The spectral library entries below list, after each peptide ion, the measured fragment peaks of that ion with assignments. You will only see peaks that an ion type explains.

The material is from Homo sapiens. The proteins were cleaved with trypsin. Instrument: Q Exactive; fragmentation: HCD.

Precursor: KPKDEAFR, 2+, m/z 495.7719
101.108 -> 5 = a1
102.055 -> 1 = immonium E
120.081 -> 3 = immonium F
158.092 -> 2 = y1-NH3
175.119 -> 8 = y1
208.144 -> 2 = b2-H2O
209.129 -> 5 = b2-NH3
226.155 -> 17 = b2
322.187 -> 2 = y2
336.239 -> 3 = b3-H2O
341.181 -> 1 = PKD internal
374.683 -> 2 = y6-NH3 2+
383.197 -> 8 = y6 2+
393.223 -> 6 = y3
431.724 -> 39 = y7 2+
486.767 -> 12 = precursor-H2O 2+
487.259 -> 22 = precursor-NH3 2+
522.266 -> 15 = y4
637.292 -> 28 = y5
765.387 -> 35 = y6
816.420 -> 2 = b7
845.413 -> 4 = y7-NH3
862.439 -> 100 = y7
Confidence: 0.99

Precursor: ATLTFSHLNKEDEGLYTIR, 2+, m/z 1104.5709
110.071 -> 11 = immonium H
175.119 -> 36 = y1
268.165 -> 18 = b3-H2O
369.212 -> 22 = b4-H2O
387.223 -> 17 = b4
389.250 -> 15 = y3
516.281 -> 10 = b5-H2O
552.313 -> 14 = y4
722.418 -> 37 = y6
730.386 -> 25 = a7
740.370 -> 24 = b7-H2O
758.381 -> 31 = b7
794.407 -> 43 = y13 2+
837.924 -> 32 = y14 2+
843.471 -> 14 = a8
851.459 -> 79 = y7
871.464 -> 39 = b8
911.458 -> 26 = y15 2+
961.981 -> 38 = y16 2+
966.486 -> 33 = y8
985.508 -> 18 = b9
1018.524 -> 19 = y17 2+
1113.604 -> 12 = b10
1223.624 -> 38 = y10
1320.643 -> 14 = y11-NH3
1337.667 -> 100 = y11
1357.671 -> 29 = b12
1450.750 -> 76 = y12
1486.719 -> 10 = b13
1587.809 -> 41 = y13
1657.823 -> 9 = y14-NH3
1674.841 -> 38 = y14
1821.908 -> 16 = y15
Confidence: 0.99

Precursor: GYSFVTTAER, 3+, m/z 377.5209
120.081 -> 36 = immonium F
136.075 -> 100 = immonium Y
145.097 -> 5 = TA-CO internal
158.092 -> 5 = y1-NH3
173.092 -> 6 = TA internal
175.119 -> 40 = y1
193.097 -> 99 = a2
207.113 -> 74 = SF-CO internal
221.092 -> 18 = b2
235.107 -> 39 = SF internal
287.134 -> 6 = y2-NH3
290.113 -> 22 = b3-H2O
304.161 -> 18 = y2
308.124 -> 13 = b3
358.172 -> 5 = y3-NH3
375.198 -> 46 = y3
437.181 -> 9 = b4-H2O
476.245 -> 56 = y4
577.292 -> 44 = y5
658.350 -> 9 = y6-H2O
676.360 -> 20 = y6
Confidence: 0.99

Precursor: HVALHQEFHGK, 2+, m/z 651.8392
110.071 -> 84 = immonium H
129.102 -> 10 = y1-H2O
195.087 -> 6 = HG internal
204.134 -> 18 = y2
209.140 -> 100 = a2
237.134 -> 74 = b2
290.161 -> 22 = b3-H2O
308.171 -> 16 = b3
341.193 -> 17 = y3
408.212 -> 5 = b7 2+
421.255 -> 11 = b4
488.260 -> 11 = y4
530.319 -> 6 = a5
542.235 -> 5 = HQEF internal
550.274 -> 5 = b9 2+
558.314 -> 7 = b5
583.308 -> 7 = y10 2+
617.305 -> 8 = y5
642.833 -> 6 = precursor-H2O 2+
643.332 -> 9 = precursor-H2O 2+ iso1
686.374 -> 5 = b6
728.338 -> 7 = y6-NH3
745.360 -> 12 = y6
815.414 -> 10 = b7
882.421 -> 26 = y7
934.484 -> 5 = a8
962.482 -> 18 = b8
995.504 -> 12 = y8
1048.534 -> 8 = y9-H2O
1066.541 -> 85 = y9
1165.609 -> 13 = y10
Confidence: 0.99

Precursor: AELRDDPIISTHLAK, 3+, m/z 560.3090
110.071 -> 13 = immonium H
147.113 -> 5 = y1
173.092 -> 7 = a2
201.087 -> 7 = b2
251.150 -> 6 = HL internal
326.146 -> 16 = STH internal
331.234 -> 7 = y3
350.666 -> 15 = b6 2+
385.230 -> 5 = y7 2+
399.193 -> 13 = b7 2+
439.230 -> 29 = ISTH internal
468.293 -> 12 = y4
500.246 -> 15 = LRDD internal
552.313 -> 15 = y5-NH3
569.340 -> 11 = y5
585.299 -> 6 = b5
656.371 -> 63 = y6
682.315 -> 19 = b6-H2O
700.325 -> 100 = b6
769.455 -> 71 = y7
797.377 -> 62 = b7
882.463 -> 26 = a8
910.461 -> 53 = b8
Confidence: 0.99

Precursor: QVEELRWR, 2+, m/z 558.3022
101.071 -> 6 = a1
102.055 -> 12 = immonium E
175.119 -> 23 = y1
200.139 -> 18 = a2
201.123 -> 5 = VE-CO internal
210.124 -> 5 = b2-H2O
211.107 -> 5 = b2-NH3
228.134 -> 5 = b2
229.118 -> 6 = VE internal
315.695 -> 11 = y4 2+
340.150 -> 5 = b3-NH3
361.197 -> 8 = y2
380.216 -> 10 = y5 2+
494.272 -> 5 = y7 2+
500.272 -> 7 = y3-NH3
549.295 -> 85 = precursor-H2O 2+
549.791 -> 100 = precursor-NH3 2+
613.355 -> 9 = y4-NH3
630.383 -> 5 = y4
742.400 -> 10 = y5-NH3
755.405 -> 5 = b6
871.441 -> 19 = y6-NH3
888.467 -> 11 = y6
941.484 -> 6 = b7
Confidence: 0.99